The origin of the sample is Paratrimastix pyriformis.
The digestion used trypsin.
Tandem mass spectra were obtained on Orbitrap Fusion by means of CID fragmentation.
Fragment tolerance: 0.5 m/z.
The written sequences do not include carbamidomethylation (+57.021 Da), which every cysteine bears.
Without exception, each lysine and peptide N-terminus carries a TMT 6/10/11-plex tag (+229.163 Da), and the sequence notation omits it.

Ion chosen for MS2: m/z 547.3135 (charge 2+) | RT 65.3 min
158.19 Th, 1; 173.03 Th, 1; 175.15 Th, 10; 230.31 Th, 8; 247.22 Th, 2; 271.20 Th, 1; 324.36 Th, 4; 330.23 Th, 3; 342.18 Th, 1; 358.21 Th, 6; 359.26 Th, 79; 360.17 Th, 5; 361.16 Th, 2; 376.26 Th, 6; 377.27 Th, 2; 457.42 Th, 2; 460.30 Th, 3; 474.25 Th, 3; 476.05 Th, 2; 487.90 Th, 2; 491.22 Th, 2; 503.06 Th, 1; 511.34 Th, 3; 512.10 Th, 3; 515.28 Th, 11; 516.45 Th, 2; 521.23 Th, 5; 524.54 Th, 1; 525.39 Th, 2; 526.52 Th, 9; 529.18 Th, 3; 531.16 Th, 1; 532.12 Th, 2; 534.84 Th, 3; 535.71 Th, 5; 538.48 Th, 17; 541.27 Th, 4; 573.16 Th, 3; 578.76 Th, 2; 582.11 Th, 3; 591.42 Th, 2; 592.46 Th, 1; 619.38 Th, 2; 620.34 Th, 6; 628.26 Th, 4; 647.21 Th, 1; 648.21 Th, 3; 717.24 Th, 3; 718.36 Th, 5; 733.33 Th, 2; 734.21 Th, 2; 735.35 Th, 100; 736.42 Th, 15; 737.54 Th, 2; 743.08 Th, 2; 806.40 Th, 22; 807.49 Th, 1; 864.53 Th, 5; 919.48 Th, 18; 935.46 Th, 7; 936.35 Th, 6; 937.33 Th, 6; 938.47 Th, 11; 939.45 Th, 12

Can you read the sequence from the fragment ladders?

The precursor's neutral mass is 1092.612 Da, given m/z 547.3135 and charge 2+.

y ions in order from the C-terminus, measured from water plus a proton (19.018):
y1 175.15: +156.13 = R
y3 359.26: +184.11 = a gap consistent with A + L/I, or P + S
y4 474.25: +114.99 = D
y6 736.42: +262.17 = a gap consistent with D + F, or D + M(+15.99), or M + M, or V + Y
Interval from the last y ion to the full peptide (MH+): 357.20 = Q with the terminal +229.16

b ladder, read from the N-terminal end, beginning with a proton (1.007):
b1 358.21: +357.20 = Q with the terminal +229.16
b2 521.23: +163.02 = Y
b3 620.34: +99.11 = V
b4 735.35: +115.01 = D
b5 806.40: +71.05 = A
b6 919.48: +113.08 = L/I
Whole peptide (MH+, less water) minus the last b ion: 156.13 = R

The matching peptide is QYVDAIR; 1092.613 Da is its calculated mass. Telling L from I takes more than these masses.

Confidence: 0.99
Ions assigned: y1 = 175.15, a1 = 330.23, b1 = 358.21, y3 = 359.26, y3 13C = 360.17, y4 = 474.25, b2 = 521.23, p-H2O^2 = 538.48, b3 = 620.34, b4 = 735.35, y6 = 736.42, y6 13C = 737.54, b5 = 806.40, b5 13C = 807.49, b6 = 919.48